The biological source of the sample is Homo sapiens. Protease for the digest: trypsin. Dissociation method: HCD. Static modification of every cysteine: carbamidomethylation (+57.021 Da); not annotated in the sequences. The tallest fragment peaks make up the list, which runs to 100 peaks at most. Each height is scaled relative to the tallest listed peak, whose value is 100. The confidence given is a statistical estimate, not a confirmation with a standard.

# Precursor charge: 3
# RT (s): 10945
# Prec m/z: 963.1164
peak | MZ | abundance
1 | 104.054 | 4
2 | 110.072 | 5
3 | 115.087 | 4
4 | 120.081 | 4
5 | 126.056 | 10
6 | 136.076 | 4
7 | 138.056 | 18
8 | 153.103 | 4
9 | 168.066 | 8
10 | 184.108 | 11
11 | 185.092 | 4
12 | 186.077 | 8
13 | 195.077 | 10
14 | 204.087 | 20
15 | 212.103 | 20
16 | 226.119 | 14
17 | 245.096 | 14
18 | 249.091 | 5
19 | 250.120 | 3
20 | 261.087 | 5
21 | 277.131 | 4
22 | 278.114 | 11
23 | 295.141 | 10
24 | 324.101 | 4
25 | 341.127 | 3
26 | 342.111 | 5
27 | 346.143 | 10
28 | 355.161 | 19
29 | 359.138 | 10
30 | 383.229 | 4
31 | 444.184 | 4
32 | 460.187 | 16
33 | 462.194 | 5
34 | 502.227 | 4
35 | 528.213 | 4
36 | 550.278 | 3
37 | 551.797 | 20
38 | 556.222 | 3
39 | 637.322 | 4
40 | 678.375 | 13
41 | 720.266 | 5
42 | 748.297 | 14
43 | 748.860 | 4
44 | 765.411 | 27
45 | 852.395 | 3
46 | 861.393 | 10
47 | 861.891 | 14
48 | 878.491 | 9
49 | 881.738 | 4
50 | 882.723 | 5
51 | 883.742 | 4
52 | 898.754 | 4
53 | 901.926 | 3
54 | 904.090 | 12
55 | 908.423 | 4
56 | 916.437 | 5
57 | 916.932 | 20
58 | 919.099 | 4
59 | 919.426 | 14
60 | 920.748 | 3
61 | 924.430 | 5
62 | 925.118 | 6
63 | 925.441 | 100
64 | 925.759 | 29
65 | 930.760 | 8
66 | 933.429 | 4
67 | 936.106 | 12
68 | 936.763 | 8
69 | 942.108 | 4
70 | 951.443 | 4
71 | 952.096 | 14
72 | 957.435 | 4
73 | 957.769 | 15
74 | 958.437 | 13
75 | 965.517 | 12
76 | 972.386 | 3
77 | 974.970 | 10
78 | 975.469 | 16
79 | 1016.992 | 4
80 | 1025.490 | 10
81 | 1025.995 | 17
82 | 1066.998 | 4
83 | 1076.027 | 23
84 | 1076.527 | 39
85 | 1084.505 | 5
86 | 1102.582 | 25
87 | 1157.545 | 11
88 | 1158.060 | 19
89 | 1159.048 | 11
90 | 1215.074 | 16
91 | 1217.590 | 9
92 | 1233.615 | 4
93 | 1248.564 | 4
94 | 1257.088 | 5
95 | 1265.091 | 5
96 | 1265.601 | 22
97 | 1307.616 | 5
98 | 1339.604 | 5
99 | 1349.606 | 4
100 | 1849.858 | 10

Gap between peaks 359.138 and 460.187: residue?
The interval measures 101.049 and matches threonine (T), residue mass 101.048.

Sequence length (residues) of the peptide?
24 residues long.

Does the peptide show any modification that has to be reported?
Yes, the peptide bears oxidation on M3.

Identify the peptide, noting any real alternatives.
NPM[+15.9949]TNYTTVPQEFMDHSISPFMRK, probability 0.99

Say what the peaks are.
104.054 M immonium, 110.072 H immonium, 120.081 F immonium, 136.076 Y immonium, 184.108 a2, 185.092 int. SP, 195.077 b2-NH3, 212.103 b2, 226.119 int. PQ, 245.096 int. PM[+15.9949], 249.091 int. M[+15.9949]T, 250.120 int. NY-CO, 278.114 int. NY, 295.141 b3-CH4SO, 341.127 b3-H2O, 342.111 b3-NH3, 346.143 int. PM[+15.9949]T, 355.161 int. PQE, 359.138 b3, 460.187 b4, 502.227 int. PQEF, 551.797 y9++, 556.222 b5-H2O, 678.375 y5, 720.266 b6-NH3, 748.297 int. PQEFMD, 765.411 y6, 878.491 y7, 916.437 y15-H2O++, 916.932 y15-NH3++, 925.441 y15++, 957.435 precursor-NH3+++, 965.517 y8, 974.970 y16++, 975.469 y16++ M+1, 1016.992 y17-NH3++, 1025.490 y17++, 1025.995 y17++ M+1, 1066.998 y18-H2O++, 1076.027 y18++, 1076.527 y18++ M+1, 1102.582 y9, 1157.545 y19++, 1217.590 y10, 1265.091 y21++, 1849.858 y15